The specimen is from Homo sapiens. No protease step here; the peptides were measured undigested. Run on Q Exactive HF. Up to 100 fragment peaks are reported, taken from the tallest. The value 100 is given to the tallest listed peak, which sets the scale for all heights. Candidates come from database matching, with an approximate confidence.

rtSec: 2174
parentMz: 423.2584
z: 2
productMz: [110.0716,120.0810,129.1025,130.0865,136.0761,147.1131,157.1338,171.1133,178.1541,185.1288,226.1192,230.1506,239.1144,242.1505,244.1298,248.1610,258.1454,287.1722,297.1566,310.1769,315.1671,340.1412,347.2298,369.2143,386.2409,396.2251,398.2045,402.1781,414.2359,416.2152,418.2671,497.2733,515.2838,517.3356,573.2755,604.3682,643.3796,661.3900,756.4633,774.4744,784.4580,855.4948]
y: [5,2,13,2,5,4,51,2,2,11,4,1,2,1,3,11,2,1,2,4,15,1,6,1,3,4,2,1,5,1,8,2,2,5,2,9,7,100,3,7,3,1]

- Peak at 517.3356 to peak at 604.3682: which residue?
  Gap of 87.0326 observed, consistent with residue mass 87.0320 for serine (S).

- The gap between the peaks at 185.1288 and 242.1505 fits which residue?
  The gap is 57.0217, which matches glycine (G), residue mass 57.0215.

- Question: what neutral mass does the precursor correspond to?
  The expression (m/z − 1.00728) × 2 evaluates to 844.502 Da.

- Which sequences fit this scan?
  ALGSVAVTK (near certain, 99%)

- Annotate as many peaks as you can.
  y7 661.3900
a2 157.1338
GSVA internal 315.1671
y1-H2O 129.1025
b2 185.1288
y2 248.1610
y6 604.3682
y4 418.2671
y8 774.4744
y7-H2O 643.3796
y3 347.2298
y5 517.3356
y1 147.1131
GSV-H2O internal 226.1192
y8-H2O 756.4633
GSV internal 244.1298
y1-NH3 130.0865
LGS internal 258.1454
LG internal 171.1133
b3 242.1505
y2-H2O 230.1506

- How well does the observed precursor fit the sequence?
  Since the calculated m/z is 423.2582, the error works out to +0.5 ppm.

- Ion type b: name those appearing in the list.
  b2 and b3.